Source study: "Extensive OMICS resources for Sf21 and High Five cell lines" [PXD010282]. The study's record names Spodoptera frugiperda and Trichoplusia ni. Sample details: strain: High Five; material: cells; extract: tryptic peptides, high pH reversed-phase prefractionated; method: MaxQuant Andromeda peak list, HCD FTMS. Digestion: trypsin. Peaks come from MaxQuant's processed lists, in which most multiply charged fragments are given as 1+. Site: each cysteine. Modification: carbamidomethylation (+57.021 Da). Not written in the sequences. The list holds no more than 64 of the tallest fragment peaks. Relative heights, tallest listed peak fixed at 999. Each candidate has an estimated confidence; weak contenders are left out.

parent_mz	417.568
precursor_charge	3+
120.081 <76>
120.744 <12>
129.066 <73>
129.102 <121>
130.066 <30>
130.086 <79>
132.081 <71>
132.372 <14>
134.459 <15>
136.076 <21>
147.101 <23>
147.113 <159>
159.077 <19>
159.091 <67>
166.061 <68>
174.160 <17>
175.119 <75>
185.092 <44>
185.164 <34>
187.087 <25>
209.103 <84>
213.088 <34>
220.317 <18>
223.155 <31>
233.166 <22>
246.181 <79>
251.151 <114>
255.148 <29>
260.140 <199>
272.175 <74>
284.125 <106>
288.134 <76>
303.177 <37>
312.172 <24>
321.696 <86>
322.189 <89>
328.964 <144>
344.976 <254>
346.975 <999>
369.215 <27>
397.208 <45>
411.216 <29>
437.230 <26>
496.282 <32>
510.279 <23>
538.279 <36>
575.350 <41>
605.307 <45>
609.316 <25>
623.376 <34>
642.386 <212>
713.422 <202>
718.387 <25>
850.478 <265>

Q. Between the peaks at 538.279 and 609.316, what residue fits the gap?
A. The gap amounts to 71.037; the matching residue is alanine (A) at residue mass 71.037.

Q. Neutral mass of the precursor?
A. By the relation M = (m/z − 1.00728) × 3, M is 1249.682 Da.

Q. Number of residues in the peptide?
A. 11 residues.

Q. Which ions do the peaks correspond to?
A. y1-H2O = 129.102, y1-NH3 = 130.086, y1 = 147.113, imm W = 159.091, y2 = 246.181, a2 = 260.140, int(APD) = 284.125, b2 = 288.134, y6(2+) = 321.696, int(IHA) = 322.189, int(PDAL) = 397.208, int(WIH) = 437.230, b4 = 538.279, b5 = 609.316, y6 = 642.386, y7 = 713.422, y8 = 850.478

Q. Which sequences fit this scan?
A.
#1 TWIHAPDALVK, near certain, 99%